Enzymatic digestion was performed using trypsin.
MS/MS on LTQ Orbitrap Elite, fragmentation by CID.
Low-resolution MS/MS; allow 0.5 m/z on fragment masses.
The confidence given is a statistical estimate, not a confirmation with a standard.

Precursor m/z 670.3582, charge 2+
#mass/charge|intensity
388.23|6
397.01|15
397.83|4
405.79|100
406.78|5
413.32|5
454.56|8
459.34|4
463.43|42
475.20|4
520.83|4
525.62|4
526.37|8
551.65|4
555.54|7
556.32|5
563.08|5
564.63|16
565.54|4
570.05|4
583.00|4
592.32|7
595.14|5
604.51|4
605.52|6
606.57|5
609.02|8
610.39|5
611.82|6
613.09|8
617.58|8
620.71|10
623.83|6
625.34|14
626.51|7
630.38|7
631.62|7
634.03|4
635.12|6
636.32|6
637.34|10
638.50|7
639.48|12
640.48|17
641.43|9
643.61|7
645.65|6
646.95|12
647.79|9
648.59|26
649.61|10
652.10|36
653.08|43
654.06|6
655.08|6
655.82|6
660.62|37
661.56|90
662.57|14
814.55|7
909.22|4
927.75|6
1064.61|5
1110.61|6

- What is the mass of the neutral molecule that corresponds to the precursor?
  1338.702 Da, found by subtracting 1.00728 from the m/z and multiplying the difference by 2.

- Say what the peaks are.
  y3 = 413.32; y4 = 526.37; y6²⁺ = 405.79; y7²⁺ = 463.43; y9²⁺ = 564.63; y10²⁺ = 620.71; b7 = 814.55; b9 = 1064.61; y9-NH3 = 1110.61; b6-H2O = 640.48; b4-H2O or y6-H2O²⁺ = 397.01; p-H2O²⁺ = 661.56; b6-H2O 13C = 641.43

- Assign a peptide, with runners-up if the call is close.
  VISDDQRIHTR
ID confidence: 99%